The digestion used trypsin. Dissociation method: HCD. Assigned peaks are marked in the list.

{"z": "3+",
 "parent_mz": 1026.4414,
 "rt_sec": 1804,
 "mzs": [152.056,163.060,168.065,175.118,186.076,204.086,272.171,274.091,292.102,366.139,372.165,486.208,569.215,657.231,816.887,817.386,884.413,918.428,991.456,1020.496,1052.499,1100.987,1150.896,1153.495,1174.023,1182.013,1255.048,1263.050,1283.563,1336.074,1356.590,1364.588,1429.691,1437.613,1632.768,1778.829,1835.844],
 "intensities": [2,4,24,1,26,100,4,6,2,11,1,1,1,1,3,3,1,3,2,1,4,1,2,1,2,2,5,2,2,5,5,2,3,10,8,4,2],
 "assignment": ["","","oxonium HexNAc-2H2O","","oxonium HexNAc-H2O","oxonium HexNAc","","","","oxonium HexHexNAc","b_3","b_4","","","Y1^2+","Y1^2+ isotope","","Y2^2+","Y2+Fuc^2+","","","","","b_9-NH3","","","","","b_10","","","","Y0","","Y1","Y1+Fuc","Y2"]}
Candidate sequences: {"SFHNFTLC[+57.0215]YIK with an N-glycan of about 1648 Da, composition not settled": 0.90}